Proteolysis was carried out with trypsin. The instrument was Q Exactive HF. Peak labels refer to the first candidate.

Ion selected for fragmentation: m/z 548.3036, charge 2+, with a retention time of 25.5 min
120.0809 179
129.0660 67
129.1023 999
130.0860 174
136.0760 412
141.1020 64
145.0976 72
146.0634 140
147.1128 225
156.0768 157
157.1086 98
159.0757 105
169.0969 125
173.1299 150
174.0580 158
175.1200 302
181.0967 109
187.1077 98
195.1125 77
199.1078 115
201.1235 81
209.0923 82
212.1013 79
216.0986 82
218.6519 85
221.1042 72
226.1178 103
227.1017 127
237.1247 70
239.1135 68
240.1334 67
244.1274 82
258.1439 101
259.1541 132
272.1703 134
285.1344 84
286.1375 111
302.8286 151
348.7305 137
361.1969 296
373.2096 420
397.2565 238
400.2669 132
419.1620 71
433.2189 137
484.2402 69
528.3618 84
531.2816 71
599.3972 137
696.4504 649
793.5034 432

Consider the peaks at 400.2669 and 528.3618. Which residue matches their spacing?
The step is 128.0949; lysine (K) has residue mass 128.0950 and matches it.

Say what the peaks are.
- 175.1200: y1 +R
- 272.1703: y2 +P
- 400.2669: y3 +K
- 528.3618: y4 +K
- 599.3972: y5 +A
- 696.4504: y6 +P
- 348.7305: y6²⁺
- 793.5034: y7 +P
- 397.2565: y7²⁺
- 174.0580: b1 +(ac)-M
- 157.1086: y1-H2O
- 146.0634: a1

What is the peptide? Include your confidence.
(ac)-MEPPAKKPR
ID confidence: confident

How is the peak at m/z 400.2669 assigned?
You are looking at y3 at m/z 400.2669, which corresponds to the last 3 residues (KPR), charge 1+.

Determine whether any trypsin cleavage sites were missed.
The number of missed sites is 1: after K6.